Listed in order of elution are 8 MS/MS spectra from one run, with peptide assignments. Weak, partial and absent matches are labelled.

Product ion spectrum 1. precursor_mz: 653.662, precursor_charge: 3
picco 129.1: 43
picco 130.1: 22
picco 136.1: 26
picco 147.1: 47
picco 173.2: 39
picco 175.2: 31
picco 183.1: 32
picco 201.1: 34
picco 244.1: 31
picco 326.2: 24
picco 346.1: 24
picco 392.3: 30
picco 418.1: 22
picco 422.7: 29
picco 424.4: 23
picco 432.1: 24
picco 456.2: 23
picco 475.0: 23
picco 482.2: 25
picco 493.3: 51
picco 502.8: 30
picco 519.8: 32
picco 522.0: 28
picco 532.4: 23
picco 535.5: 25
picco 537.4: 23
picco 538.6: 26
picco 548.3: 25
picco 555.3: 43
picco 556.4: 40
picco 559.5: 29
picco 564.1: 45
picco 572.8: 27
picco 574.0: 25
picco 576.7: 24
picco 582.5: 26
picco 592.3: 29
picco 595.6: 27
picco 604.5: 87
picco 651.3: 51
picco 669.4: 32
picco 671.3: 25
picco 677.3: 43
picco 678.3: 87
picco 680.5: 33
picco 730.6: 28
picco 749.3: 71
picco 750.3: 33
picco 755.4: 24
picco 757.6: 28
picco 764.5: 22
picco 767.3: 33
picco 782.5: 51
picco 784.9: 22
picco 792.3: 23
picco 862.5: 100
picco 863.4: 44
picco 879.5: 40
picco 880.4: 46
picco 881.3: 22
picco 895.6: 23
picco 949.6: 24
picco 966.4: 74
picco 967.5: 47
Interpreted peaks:
| m/z | ion |
|---|---|
| 147.1 | y1 |
| 392.3 | y4 |
| 493.3 | y5 |
| 678.3 | y7 |
| 792.3 | y8 |
| 879.5 | y9 |
| 966.4 | y10 |
| 767.3 | b7 |
| 880.4 | b8 |
| 669.4 | b7-98 |
| 749.3 | b7-18 |
| 782.5 | b8-98 |
| 895.6 | b9-98 |
| 535.5 | b11-98(2+) |
| 129.1 | a1 or y1-18 |
| 592.3 | b5-17 or b12-98(2+) |
| 750.3 | b7-18 isotope |
| 881.3 | b8 isotope |
| 967.5 | y10 isotope |
Call: RALS(+79.97)TASLISSNGQTSASK
Estimated confidence: fair, 65%
Also possible: RALST(+79.97)ASLISSNGQTSASK, speculative, 30%

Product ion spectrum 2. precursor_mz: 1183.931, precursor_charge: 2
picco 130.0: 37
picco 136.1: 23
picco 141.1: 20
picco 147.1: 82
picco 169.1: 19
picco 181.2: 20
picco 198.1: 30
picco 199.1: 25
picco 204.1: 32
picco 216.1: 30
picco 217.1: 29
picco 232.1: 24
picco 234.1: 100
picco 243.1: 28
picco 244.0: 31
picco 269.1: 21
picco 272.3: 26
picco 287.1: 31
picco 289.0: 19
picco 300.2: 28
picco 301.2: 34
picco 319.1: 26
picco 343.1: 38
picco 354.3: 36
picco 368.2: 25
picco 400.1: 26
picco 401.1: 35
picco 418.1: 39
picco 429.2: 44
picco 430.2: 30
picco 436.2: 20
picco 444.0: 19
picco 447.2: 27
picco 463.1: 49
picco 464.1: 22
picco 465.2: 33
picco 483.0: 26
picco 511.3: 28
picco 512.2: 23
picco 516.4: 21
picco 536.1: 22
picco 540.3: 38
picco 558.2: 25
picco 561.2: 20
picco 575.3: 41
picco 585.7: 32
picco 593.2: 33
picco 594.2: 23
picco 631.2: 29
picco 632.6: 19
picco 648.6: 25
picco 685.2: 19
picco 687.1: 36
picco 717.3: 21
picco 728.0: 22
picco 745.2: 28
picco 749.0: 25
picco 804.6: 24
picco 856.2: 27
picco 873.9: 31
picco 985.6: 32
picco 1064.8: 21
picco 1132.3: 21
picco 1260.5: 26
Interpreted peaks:
| m/z | ion |
|---|---|
| 147.1 | y1 |
| 234.1 | y2 |
| 465.2 | y4 |
| 593.2 | y5 |
| 300.2 | b4 |
| 463.1 | b5 |
| 745.2 | b7 |
| 130.0 | y1-17 |
| 216.1 | y2-18 |
| 287.1 | y3-18 |
| 447.2 | y4-18 |
| 169.1 | b3-17 |
| 561.2 | b6-17 |
| 136.1 | immonium Y |
Call: GGANYDS(+79.97)DEEEQGGEGVQC(+57.02)ASQ
Estimated confidence: tentative, 60%
Also possible: GGANY(+79.97)DSDEEEQGGEGVQC(+57.02)ASQ, speculative, 30%

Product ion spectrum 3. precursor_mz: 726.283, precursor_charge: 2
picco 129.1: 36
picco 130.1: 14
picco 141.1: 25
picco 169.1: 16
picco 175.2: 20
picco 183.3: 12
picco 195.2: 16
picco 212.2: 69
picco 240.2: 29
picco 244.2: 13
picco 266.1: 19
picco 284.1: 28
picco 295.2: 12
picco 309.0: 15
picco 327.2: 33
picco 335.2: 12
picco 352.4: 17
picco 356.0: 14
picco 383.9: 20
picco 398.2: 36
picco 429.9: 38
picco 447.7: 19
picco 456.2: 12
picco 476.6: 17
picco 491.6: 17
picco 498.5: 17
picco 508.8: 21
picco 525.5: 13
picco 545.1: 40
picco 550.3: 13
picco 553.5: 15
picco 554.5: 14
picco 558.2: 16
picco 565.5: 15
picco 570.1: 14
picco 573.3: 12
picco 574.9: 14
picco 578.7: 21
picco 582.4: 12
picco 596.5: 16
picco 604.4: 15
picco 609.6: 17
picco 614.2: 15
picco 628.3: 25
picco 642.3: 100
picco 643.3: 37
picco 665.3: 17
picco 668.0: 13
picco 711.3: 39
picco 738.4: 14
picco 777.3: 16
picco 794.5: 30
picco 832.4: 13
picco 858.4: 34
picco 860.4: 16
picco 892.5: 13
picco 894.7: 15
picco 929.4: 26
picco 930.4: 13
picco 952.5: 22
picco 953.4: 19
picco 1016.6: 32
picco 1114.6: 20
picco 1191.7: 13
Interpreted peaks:
| m/z | ion |
|---|---|
| 175.2 | y1 |
| 335.2 | y2 |
| 642.3 | y5 |
| 1114.6 | y9 |
| 711.3 | y6-98 |
| 858.4 | y7-98 |
| 429.9 | y7-98(2+) |
| 929.4 | y8-98 |
| 1016.6 | y9-98 |
| 141.1 | b2-98 |
| 240.2 | b3-98 |
| 327.2 | b4-98 |
| 398.2 | b5-98 |
| 545.1 | y4 or b6-98 |
| 930.4 | y8-98 isotope |
Call: AS(+79.97)VSAM(+15.99)S(+79.97)PPLC(+57.02)R
Estimated confidence: good, 95%
Chemical formula: C52H92N16O24P2S2; Order not shown by the fragments: A1-V3, S4-S7, P8-L10

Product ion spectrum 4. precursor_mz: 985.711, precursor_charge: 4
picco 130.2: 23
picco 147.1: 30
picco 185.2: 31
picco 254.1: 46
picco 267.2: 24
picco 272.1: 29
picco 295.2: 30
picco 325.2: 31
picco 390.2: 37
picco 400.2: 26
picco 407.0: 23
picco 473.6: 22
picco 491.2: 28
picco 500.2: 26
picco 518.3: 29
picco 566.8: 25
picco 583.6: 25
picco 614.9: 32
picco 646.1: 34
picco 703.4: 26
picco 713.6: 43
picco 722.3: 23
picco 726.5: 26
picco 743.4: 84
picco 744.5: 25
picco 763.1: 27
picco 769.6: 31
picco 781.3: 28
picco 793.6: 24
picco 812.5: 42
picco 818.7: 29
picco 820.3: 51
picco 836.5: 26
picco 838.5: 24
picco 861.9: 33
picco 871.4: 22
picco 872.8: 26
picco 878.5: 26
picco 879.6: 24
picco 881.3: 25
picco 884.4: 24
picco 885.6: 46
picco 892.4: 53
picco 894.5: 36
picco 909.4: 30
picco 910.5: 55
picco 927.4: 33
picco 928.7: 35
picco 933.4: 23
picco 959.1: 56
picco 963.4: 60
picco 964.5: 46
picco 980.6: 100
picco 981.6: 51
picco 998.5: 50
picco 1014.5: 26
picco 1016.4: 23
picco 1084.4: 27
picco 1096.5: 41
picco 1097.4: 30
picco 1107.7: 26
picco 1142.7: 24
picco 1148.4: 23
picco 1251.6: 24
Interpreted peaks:
| m/z | ion |
|---|---|
| 390.2 | y3 |
| 518.3 | y4 |
| 646.1 | y5 |
| 743.4 | y6 |
| 910.5 | y7 |
| 1096.5 | y9 |
| 933.4 | y18(2+) |
| 400.2 | b4 |
| 838.5 | b8 |
| 909.4 | b9 |
| 980.6 | b10 |
| 491.2 | b10(2+) |
| 1251.6 | b13 |
| 894.5 | b18(2+) |
| 812.5 | y7-98 |
| 407.0 | y7-98(2+) |
| 927.4 | y8-98 |
| 998.5 | y9-98 |
| 884.4 | y18-98(2+) |
| 722.3 | b7-17 |
| 500.2 | y4-18 or y9-98(2+) |
| 744.5 | y6 isotope |
| 1097.4 | y9 isotope |
Call: QTAVTHTVAAPSSMGSNFSSIPSSAPSSGVADS(+79.97)PQQSQR
Estimated confidence: good, 90%
Chemical formula: C159H256N49O64PS; Order not shown by the fragments: Q1-V4, T5-V8, P11-S13, M14-F18, S19-I21, P22-V30, A31-D32, S37-R39

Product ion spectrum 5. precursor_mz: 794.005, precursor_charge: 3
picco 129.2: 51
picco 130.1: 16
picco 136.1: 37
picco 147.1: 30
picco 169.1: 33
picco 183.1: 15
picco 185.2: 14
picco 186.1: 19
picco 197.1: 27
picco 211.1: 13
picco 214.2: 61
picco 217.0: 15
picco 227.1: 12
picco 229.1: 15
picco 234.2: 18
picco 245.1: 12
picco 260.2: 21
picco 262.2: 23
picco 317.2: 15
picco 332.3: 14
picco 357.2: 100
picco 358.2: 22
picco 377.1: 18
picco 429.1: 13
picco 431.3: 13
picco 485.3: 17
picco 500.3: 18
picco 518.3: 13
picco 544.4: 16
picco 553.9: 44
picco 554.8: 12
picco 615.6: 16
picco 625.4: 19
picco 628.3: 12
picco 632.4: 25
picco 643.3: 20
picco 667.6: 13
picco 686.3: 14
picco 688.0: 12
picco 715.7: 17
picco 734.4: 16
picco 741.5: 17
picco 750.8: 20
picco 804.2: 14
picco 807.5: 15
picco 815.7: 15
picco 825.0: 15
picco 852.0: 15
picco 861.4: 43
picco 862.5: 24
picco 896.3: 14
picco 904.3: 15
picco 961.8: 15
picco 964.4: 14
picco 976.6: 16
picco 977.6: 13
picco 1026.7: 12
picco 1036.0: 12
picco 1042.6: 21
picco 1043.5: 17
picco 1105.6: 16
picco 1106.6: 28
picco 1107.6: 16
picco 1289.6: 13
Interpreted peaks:
| m/z | ion |
|---|---|
| 147.1 | y1 |
| 260.2 | y2 |
| 357.2 | y3 |
| 485.3 | y4 |
| 632.4 | y5 |
| 861.4 | y8 |
| 431.3 | y8(2+) |
| 976.6 | y9 |
| 1105.6 | y10 |
| 214.2 | b2 |
| 129.2 | y1-18 |
| 544.4 | y10-18(2+) |
| 1289.6 | y12-98 |
| 825.0 | y15-98(2+) |
| 197.1 | b2-17 |
| 186.1 | a2 |
| 358.2 | y3 isotope |
| 862.5 | y8 isotope |
| 977.6 | y9 isotope |
Call: VNFDSANNMS(+79.97)DEDGGDFKPLK
Estimated confidence: good, 90%
Also possible: VNFDS(+79.97)ANNMSDEDGGDFKPLK, speculative, 10%
Chemical formula: C97H147N26O40PS; Order not shown by the fragments: V1-N2, F3-D11, G14-D16

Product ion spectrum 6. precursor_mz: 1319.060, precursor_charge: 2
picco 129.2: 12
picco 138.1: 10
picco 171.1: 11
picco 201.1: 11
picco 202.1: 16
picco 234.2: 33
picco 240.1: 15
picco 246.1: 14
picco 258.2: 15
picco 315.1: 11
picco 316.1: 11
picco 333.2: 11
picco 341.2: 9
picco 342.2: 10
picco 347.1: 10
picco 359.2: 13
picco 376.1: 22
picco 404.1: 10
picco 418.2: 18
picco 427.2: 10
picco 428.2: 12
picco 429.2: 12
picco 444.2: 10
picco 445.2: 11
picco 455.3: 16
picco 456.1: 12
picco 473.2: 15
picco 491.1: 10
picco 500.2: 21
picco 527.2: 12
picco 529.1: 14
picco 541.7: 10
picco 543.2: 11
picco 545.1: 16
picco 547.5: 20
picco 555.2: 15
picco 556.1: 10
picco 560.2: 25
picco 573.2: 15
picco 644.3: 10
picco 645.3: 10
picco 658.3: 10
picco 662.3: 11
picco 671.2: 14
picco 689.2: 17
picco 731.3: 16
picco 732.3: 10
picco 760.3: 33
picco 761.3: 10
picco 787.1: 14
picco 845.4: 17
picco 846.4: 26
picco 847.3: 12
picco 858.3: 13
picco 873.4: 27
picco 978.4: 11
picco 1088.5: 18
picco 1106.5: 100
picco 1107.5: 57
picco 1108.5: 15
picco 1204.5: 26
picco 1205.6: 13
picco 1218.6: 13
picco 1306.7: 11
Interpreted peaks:
| m/z | ion |
|---|---|
| 234.2 | y2 |
| 347.1 | y3 |
| 418.2 | y4 |
| 547.5 | y5 |
| 662.3 | y6 |
| 1204.5 | y10 |
| 171.1 | b2 |
| 258.2 | b3 |
| 129.2 | y1-18 |
| 846.4 | y8-98 |
| 1106.5 | y10-98 |
| 1306.7 | y12-98 |
| 240.1 | b3-18 |
| 573.2 | b6-17 |
| 644.3 | b7-17 |
| 731.3 | b8-17 or y7-98 |
| 847.3 | y8-98 isotope |
| 1205.6 | y10 isotope |
Call: VASMNSASLQDEAEPYDS(+79.97)DEAISK
Estimated confidence: good, 90%
Chemical formula: C105H166N27O48PS; Order not shown by the fragments: V1-A2, M4-E14, P15-S18, S23-K24

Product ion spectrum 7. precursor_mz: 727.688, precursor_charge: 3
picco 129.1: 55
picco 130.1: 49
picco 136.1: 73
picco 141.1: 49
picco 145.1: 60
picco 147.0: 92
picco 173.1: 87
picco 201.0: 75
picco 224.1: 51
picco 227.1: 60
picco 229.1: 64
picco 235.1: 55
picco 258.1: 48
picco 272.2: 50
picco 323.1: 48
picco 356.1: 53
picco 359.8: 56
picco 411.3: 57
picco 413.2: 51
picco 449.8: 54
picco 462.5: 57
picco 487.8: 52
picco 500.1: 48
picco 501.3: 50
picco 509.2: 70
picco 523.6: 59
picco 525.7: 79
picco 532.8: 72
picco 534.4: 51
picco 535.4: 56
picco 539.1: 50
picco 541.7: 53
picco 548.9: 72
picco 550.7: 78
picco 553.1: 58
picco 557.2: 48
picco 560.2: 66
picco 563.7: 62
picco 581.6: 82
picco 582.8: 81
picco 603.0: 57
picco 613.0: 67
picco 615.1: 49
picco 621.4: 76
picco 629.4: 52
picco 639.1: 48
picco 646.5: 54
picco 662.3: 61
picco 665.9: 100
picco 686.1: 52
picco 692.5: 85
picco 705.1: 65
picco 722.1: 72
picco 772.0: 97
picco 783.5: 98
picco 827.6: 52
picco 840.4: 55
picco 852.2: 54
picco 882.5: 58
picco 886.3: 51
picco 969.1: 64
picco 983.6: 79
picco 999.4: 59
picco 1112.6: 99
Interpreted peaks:
| m/z | ion |
|---|---|
| 147.0 | y1 |
| 783.5 | y6 |
| 882.5 | y7 |
| 983.6 | y8 |
| 1112.6 | y9 |
| 557.2 | y9(2+) |
| 772.0 | y13(2+) |
| 886.3 | y15(2+) |
| 173.1 | b2 |
| 535.4 | b10(2+) |
| 969.1 | b18-98(2+) |
| 145.1 | a2 |
Call: ATS(+79.97)ADLTSELETVEELHKK
Estimated confidence: fair, 80%
Also possible: AT(+79.97)SADLTSELETVEELHKK, speculative, 15%

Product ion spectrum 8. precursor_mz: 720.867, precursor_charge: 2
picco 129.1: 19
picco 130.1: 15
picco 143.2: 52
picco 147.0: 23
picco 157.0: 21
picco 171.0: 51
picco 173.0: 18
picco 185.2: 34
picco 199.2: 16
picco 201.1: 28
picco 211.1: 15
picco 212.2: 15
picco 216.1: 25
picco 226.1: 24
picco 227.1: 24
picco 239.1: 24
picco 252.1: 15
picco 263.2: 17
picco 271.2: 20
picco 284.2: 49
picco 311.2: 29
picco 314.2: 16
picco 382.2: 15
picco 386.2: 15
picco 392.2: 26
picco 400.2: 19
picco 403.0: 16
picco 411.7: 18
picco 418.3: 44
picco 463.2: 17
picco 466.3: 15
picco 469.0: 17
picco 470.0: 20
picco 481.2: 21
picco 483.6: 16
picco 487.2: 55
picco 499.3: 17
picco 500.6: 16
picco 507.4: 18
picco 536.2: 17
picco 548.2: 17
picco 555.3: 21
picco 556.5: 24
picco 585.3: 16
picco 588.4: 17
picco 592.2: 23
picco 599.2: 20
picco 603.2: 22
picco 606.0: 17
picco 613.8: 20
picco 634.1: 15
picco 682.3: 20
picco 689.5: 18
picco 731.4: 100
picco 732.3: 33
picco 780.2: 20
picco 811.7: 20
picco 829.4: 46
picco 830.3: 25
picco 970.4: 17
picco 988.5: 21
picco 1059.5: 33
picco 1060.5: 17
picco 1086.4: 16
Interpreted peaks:
| m/z | ion |
|---|---|
| 147.0 | y1 |
| 418.3 | y4 |
| 585.3 | y5 |
| 829.4 | y7 |
| 1086.4 | y10 |
| 171.0 | b2 |
| 284.2 | b3 |
| 499.3 | b6 |
| 129.1 | y1-18 |
| 216.1 | y2-18 |
| 400.2 | y4-18 |
| 487.2 | y5-98 |
| 731.4 | y7-98 |
| 988.5 | y10-98 |
| 1059.5 | y11-98 |
| 481.2 | b6-18 |
| 143.2 | a2 |
| 830.3 | y7 isotope |
| 1060.5 | y11-98 isotope |
Call: AVIAGSLPFS(+79.97)PSSK
Estimated confidence: good, 95%
Chemical formula: C62H102N15O22P; Order not shown by the fragments: A1-V2, G5-S6, P8-F9, P11-S13

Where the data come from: organism=Saccharomyces cerevisiae. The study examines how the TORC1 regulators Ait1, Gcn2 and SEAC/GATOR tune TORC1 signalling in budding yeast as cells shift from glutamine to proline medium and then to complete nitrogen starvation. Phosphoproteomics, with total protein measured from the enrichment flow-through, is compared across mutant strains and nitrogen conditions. Protease: trypsin. Analysis was carried out on Orbitrap Fusion Lumos. Fragments were measured at unit resolution, so match them within 0.5 m/z.